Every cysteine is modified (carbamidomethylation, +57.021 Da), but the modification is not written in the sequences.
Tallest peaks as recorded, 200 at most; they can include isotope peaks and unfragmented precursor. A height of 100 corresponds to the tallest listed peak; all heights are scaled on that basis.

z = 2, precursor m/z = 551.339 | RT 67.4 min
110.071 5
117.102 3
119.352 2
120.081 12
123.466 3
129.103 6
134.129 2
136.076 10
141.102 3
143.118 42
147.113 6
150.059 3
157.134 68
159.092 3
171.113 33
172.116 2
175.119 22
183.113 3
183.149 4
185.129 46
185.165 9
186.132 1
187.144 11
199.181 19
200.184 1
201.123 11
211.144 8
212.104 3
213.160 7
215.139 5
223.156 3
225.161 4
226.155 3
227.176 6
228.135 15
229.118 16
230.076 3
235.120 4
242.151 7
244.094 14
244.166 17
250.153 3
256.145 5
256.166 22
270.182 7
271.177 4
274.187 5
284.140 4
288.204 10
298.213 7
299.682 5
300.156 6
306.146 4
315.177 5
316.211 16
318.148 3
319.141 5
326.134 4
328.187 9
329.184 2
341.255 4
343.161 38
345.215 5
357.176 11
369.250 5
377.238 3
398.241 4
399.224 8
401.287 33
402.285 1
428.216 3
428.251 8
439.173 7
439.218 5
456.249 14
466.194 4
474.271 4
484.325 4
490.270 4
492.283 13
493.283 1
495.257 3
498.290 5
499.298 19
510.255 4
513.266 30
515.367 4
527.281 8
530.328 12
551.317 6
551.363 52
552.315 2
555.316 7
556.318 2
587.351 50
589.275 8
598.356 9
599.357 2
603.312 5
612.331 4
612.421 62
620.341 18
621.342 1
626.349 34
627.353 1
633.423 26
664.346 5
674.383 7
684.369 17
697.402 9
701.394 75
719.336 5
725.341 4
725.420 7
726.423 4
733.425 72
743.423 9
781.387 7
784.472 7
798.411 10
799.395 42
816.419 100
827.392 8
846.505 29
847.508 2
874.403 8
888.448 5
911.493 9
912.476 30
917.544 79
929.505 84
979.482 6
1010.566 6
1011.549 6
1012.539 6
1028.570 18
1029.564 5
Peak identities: y1 +K (147.113) | y2 +P (244.166) | y3 +T (345.215) | y4 +F (492.283) | y5 +Q (620.341) | y6 +L (733.425) | y7 +I (846.505) | y8 +A (917.544) | b2 +AL (185.129) | b3 +A (256.166) | b4 +I (369.250) | y1-H2O (129.103) | y2-H2O (226.155) | y3-NH3 (328.187) | y4-H2O (474.271) | y5-NH3 (603.312) | a2 (157.134) | a4 (341.255) | int. LAI (298.213) | int. LQFT (490.270) | imm. F (120.081) | b2 isotope (186.132) | y4 isotope (493.283) | y5 isotope (621.342) | y7 isotope (847.508)
Proposed peptides:
1) ALAILQFTPK	high
PTMs: none; Matched intensity: 24%; Cleavages seen: 8 of 9

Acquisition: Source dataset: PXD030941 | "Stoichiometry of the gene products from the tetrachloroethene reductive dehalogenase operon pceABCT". Protein digestion was performed with trypsin. Data were collected on Orbitrap Exploris 480.